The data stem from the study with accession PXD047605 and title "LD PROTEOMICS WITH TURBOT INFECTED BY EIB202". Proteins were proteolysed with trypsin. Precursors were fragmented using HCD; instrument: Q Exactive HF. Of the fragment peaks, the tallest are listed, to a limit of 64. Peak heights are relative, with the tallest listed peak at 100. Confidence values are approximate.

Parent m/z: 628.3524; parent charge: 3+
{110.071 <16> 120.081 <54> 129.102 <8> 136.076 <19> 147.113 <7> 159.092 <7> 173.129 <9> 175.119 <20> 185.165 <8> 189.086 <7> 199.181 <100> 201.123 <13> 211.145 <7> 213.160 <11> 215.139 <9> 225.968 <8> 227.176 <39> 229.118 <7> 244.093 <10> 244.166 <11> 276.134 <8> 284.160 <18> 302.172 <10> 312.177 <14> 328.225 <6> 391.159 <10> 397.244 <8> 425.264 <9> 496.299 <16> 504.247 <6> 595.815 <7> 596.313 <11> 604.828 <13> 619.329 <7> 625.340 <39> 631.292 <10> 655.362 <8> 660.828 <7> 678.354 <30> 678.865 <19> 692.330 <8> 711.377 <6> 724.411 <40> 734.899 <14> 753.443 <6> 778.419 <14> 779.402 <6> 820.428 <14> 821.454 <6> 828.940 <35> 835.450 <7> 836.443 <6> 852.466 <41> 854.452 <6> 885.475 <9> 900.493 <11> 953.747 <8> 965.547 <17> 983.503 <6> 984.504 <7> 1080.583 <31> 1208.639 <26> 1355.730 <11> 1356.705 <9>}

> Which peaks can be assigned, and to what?
110.071 (H immonium); 120.081 (F immonium); 173.129 (internal SL-CO); 175.119 (y1+); 189.086 (internal TS); 199.181 (a2+); 201.123 (internal SL); 215.139 (internal LT); 227.176 (b2+); 229.118 (internal DL); 244.093 (internal QD); 276.134 (internal FQ); 284.160 (internal LTS-H2O); 302.172 (internal LTS); 312.177 (y2+); 328.225 (b3+); 391.159 (internal FQD); 397.244 (b4-H2O+); 425.264 (y3+); 496.299 (y4+); 504.247 (internal LFQD); 595.815 (y10-H2O++); 596.313 (y10-NH3++); 604.828 (y10++); 625.340 (y5+); 678.354 (y11++); 724.411 (y6+); 734.899 (y12++); 778.419 (y13++); 820.428 (y14-NH3++); 828.940 (y14++); 835.450 (y7-NH3+); 852.466 (y7+); 885.475 (y15++); 900.493 (b8-H2O+); 965.547 (y8+); 1080.583 (y9+); 1208.639 (y10+); 1355.730 (y11+)

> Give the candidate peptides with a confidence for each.
LLTSLFQDLQVEALHR
Certainty: 0.99